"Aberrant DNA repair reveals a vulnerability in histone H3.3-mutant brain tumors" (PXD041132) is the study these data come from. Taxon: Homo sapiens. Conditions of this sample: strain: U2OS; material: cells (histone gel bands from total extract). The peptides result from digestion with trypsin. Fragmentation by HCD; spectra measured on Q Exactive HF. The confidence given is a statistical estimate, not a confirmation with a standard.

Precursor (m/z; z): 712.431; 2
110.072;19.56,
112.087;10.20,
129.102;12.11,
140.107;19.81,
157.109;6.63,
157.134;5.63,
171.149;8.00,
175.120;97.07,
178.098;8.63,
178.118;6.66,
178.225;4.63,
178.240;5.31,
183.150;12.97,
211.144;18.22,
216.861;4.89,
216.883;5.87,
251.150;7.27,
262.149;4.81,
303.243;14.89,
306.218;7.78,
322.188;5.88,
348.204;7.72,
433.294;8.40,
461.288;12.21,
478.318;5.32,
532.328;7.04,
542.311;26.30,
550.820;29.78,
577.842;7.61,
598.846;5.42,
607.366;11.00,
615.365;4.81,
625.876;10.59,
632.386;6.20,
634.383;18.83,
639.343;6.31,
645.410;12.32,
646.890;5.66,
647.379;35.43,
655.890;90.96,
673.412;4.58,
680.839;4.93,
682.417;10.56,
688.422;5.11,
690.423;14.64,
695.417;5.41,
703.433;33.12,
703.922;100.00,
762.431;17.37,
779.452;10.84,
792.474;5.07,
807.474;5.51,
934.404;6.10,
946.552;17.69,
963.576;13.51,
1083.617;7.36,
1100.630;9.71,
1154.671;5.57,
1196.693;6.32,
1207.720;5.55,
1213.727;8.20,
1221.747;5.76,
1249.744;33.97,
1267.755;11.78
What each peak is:
| m/z | ion |
|---|---|
| 175.120 | y1 |
| 632.386 | y5 |
| 779.452 | y6 |
| 963.576 | y7 |
| 1100.630 | y8 |
| 550.820 | y8^2+ |
| 1213.727 | y9 |
| 607.366 | y9^2+ |
| 655.890 | y10^2+ |
| 211.144 | b2 |
| 461.288 | b4 |
| 645.410 | b5 |
| 792.474 | b6 |
| 1249.744 | b10 |
| 157.109 | y1-18 |
| 615.365 | y5-17 |
| 762.431 | y6-17 |
| 946.552 | y7-17 |
| 1083.617 | y8-17 |
| 542.311 | y8-17^2+ |
| 1196.693 | y9-17 |
| 598.846 | y9-17^2+ |
| 646.890 | y10-18^2+ |
| 647.379 | y10-17^2+ |
| 306.218 | b3-18 |
| 183.150 | a2 |
| 433.294 | a4 |
| 1221.747 | a10 |
| 703.433 | prec-18^2+ |
| 703.922 | prec-17^2+ |
| 251.150 | internal LH |
| 322.188 | internal HK(+56.03) |
| 348.204 | internal PLH |
| 532.328 | internal PLHK(+56.03) |
| 110.072 | imm H |
| 112.087 | imm R-17 |
Candidates:
* IPLHK(+56.03)FTSIRR, 90%
Modifications: propionylation on K5
Molecular formula: C66H110N20O15
Share of listed intensity explained: 76%
Bond coverage: 7 of 10
Protein's organism: Homo sapiens
Precursor neutral mass: 1422.847 Da
Residues the ladder does not order: T7-R10